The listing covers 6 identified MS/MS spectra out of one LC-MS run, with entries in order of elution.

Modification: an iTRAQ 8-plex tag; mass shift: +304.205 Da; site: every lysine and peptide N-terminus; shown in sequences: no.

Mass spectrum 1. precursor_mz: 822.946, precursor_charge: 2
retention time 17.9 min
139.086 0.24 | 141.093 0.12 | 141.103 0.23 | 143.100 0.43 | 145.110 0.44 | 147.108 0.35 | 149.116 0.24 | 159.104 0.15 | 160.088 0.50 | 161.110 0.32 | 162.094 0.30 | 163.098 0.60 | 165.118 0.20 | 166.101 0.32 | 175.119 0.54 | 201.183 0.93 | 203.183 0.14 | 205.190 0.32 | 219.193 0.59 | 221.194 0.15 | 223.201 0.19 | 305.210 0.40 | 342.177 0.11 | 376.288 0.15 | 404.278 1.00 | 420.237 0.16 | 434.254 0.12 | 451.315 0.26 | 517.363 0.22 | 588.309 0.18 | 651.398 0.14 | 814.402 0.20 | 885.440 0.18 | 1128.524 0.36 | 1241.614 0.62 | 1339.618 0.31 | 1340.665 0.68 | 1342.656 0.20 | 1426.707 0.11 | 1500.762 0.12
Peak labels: 175.119 is y1 +R, 588.309 is y5, 814.402 is y7 +PE, 885.440 is y8 +A, 1128.524 is y11 +GGE, 1241.614 is y12 +L, 404.278 is b1 +V, 517.363 is b2 +L, 342.177 is y3-NH3, 376.288 is a1, 305.210 is whole tag
Peptide: VLGGEAPETQPSR
Reliability: 99%
Lower-ranked matches: -
Calculated mass: 1643.8786 Da
Share of listed intensity explained: 31%
Backbone bonds with an ion: 6 of 12
From protein: Neuron navigator 1 (A0A3Q1HCS6)
Protein positions: 1056-1068
Precursor neutral mass: 1643.877 Da
Residues whose order the peaks leave open: G3-E5, P7-E8, T9-S12

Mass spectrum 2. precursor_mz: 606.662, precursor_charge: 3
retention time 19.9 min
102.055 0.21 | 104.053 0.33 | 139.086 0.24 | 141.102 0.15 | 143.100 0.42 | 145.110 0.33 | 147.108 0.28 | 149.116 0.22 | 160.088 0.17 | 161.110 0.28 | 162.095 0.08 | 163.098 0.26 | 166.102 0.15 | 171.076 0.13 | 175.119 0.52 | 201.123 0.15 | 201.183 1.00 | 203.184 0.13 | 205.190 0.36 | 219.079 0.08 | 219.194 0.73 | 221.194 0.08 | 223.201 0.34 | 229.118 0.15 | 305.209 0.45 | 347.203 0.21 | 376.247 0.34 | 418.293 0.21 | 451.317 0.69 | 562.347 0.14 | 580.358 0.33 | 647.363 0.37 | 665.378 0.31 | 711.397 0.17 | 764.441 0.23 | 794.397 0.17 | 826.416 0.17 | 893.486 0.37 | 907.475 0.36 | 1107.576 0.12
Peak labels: 451.317 is y1 +K, 580.358 is y2 +E, 711.397 is y3 +M, 826.416 is y4 +D, 376.247 is b1 +A, 665.378 is b4 +TST, 764.441 is b5 +V, 893.486 is b6 +E, 1107.576 is b8 +VD, 562.347 is y2-H2O, 907.475 is y5-H2O, 647.363 is b4-H2O, 102.055 is Imm-E, 104.053 is Imm-M, 305.209 is whole tag
Peptide: ATSTVEVDMEK
Reliability: 99%
Lower-ranked matches: -
Calculated mass: 1816.9702 Da
Share of listed intensity explained: 40%
Backbone bonds with an ion: 8 of 10
Precursor neutral mass: 1816.964 Da
Residues whose order the peaks leave open: T2-T4

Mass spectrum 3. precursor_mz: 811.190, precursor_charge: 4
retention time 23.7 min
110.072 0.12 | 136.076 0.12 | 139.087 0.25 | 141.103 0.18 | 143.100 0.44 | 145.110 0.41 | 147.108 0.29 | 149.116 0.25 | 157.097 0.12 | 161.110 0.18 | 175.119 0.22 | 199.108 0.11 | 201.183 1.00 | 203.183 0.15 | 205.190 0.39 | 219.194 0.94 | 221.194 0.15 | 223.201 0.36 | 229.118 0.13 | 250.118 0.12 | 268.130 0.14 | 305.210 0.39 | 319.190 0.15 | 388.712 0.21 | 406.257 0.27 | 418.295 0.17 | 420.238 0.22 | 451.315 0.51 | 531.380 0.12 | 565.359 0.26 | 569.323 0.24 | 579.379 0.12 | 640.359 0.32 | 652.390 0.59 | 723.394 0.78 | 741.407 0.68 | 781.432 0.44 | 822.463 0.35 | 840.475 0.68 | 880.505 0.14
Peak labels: 451.315 is y1 +K, 565.359 is y2 +N, 652.390 is y3 +S, 781.432 is y4 +E, 880.505 is y5 +V, 406.257 is b1 +T, 569.323 is b2 +Y, 640.359 is b3 +A, 741.407 is b4 +T, 840.475 is b5 +V, 723.394 is b4-H2O, 822.463 is b5-H2O, 199.108 is int(PT), 229.118 is int(VE), 136.076 is Imm-Y, 305.210 is whole tag
Peptide: TYATVPTSVNKEEEGFVESNK
Reliability: 99%
Lower-ranked matches: -
Calculated mass: 3240.7282 Da
Share of listed intensity explained: 47%
Backbone bonds with an ion: 10 of 20
From protein: Hephaestin (A0A3Q1GL81)
Protein positions: 604-624
Precursor neutral mass: 3240.731 Da
Residues whose order the peaks leave open: P6-F16

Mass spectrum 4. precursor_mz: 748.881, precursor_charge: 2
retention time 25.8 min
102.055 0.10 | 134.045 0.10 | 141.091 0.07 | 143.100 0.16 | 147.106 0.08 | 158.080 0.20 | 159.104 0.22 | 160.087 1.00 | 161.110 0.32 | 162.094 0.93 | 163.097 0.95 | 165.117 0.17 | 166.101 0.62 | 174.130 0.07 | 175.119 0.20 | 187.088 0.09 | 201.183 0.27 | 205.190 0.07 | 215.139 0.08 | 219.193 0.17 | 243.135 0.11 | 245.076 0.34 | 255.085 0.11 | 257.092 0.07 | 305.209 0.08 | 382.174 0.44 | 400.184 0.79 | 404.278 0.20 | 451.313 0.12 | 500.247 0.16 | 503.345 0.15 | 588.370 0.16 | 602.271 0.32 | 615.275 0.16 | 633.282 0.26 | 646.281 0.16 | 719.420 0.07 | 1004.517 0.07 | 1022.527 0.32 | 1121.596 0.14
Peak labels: 134.045 is y1 +D, 404.278 is b1 +V, 503.345 is b2 +V, 719.420 is b4 +SE, 1022.527 is b7 +SSE, 1121.596 is b8 +V, 245.076 is y2-H2O, 1004.517 is b7-H2O, 102.055 is Imm-E, 305.209 is whole tag
Peptide: VVSESSEVIED
Reliability: 90%
Lower-ranked matches: -
Calculated mass: 1495.7560 Da
Share of listed intensity explained: 15%
Backbone bonds with an ion: 6 of 10
Precursor neutral mass: 1495.747 Da
Residues whose order the peaks leave open: S3-E4, S5-E7, I9-E10

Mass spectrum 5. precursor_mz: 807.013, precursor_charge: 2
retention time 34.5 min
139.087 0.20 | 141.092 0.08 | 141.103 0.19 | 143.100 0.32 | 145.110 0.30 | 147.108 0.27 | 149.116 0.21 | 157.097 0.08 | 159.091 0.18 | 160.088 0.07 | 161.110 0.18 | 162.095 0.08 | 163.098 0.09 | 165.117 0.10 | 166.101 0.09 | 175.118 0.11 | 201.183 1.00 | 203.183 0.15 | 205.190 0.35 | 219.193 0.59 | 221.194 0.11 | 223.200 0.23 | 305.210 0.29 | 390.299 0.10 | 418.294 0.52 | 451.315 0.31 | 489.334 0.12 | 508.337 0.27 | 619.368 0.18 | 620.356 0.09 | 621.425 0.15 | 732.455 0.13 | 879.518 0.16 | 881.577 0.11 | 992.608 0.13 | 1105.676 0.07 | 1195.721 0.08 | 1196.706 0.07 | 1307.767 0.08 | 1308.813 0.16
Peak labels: 451.315 is y1 +K, 508.337 is y2 +G, 621.425 is y3 +I, 881.577 is y5 +FI, 1195.721 is y8 +SNI, 418.294 is b1 +L, 619.368 is b3 +SN, 732.455 is b4 +I, 879.518 is b5 +F, 992.608 is b6 +I, 1105.676 is b7 +I, 390.299 is a1, 305.210 is whole tag
Peptide: LSNIFIIGK
Reliability: 99%
Lower-ranked matches: -
Calculated mass: 1612.0173 Da
Share of listed intensity explained: 31%
Backbone bonds with an ion: 7 of 8
From protein: 40S ribosomal protein S4 (A0A3Q1EM41)
Protein positions: 222-230
Precursor neutral mass: 1612.011 Da
Residues whose order the peaks leave open: S2-N3

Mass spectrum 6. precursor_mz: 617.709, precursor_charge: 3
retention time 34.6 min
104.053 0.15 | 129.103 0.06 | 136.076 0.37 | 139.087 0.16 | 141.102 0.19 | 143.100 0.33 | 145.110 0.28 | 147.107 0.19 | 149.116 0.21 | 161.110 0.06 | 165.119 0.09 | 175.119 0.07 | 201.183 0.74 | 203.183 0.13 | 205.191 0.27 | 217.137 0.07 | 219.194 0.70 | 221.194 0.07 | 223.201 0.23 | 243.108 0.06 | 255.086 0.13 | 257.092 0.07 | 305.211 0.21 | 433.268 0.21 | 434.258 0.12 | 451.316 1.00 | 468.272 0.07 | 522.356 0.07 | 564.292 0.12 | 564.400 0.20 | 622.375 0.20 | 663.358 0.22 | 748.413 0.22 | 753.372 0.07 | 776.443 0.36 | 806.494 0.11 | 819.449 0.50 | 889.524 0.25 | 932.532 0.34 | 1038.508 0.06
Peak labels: 451.316 is y1 +K, 564.400 is y2 +L, 806.494 is y4 +NQ, 433.268 is b1 +Q, 748.413 is b4 +SLD, 819.449 is b5 +A, 932.532 is b6 +L, 305.211 is whole tag
Peptide: QSLDALLNQLK
Reliability: 99%
Lower-ranked matches: -
Calculated mass: 1850.1087 Da
Share of listed intensity explained: 31%
Backbone bonds with an ion: 7 of 10
From protein: Cytoplasmic dynein 1 heavy chain 1 (A0A3Q1GM75)
Protein positions: 1353-1363
Precursor neutral mass: 1850.105 Da
Residues whose order the peaks leave open: S2-D4, N8-Q9
Probably co-isolated: GSDVIIMLVGNK (3+), giving 564.292 is b3, 663.358 is b4, 776.443 is b5, 889.524 is b6

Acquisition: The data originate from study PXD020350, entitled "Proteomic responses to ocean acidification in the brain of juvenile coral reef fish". The analysed material came from Acanthochromis polyacanthus. Sample details: material: whole brain; time: juvenile, 5 weeks old; extract: protein, tryptic peptides, SCX fractionated; mixed channels: control and elevated CO2 (short-term, long-term, inter-generational) for sensitive and tolerant parental phenotypes. Digest: trypsin. MS instrument: Q Exactive HF.